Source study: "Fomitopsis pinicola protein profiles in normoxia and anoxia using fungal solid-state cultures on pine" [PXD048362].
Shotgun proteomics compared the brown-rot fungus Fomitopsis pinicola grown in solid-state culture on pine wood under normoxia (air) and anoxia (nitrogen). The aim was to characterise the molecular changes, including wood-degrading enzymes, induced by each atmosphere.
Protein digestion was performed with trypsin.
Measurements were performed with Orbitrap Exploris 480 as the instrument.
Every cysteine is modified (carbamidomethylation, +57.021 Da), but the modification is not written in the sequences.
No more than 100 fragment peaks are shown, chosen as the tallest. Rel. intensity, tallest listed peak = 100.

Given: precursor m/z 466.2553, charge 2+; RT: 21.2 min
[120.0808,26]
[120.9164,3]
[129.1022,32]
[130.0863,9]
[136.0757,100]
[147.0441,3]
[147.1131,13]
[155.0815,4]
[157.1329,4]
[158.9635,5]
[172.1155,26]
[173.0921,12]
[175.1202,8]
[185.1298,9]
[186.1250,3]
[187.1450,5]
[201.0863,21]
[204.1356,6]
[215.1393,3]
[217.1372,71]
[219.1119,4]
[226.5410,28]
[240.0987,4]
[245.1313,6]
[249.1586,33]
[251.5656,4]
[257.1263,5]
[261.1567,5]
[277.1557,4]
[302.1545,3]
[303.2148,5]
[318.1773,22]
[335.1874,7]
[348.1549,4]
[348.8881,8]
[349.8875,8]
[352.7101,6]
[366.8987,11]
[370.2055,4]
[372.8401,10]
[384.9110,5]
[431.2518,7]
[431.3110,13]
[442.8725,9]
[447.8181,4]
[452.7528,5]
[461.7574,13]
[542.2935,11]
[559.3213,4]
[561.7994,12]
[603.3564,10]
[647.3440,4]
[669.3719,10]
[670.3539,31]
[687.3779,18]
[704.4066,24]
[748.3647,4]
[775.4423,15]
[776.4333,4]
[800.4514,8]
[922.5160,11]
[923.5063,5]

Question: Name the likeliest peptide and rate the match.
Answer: MIQQLGGGK - 99%

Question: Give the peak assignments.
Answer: y(1)-H2O at 129.1022; y(1)-NH3 at 130.0863; y(1) at 147.1131; y(2)-H2O at 186.1250; y(2) at 204.1356; a(2) at 217.1372; b(2) at 245.1313; y(3) at 261.1567; y(4) at 318.1773; y(6)-NH3 at 542.2935; y(6) at 559.3213; y(7)-NH3 at 670.3539; y(7) at 687.3779; y(8) at 800.4514
Probable second peptide in the scan: YLAEFATGDKRK (3+, m/z 466.92): b(2) at 277.1557; y(2) at 303.2148; y(3) at 431.3110; y(5) at 603.3564; y(6) at 704.4066; y(7) at 775.4423; y(8) at 922.5160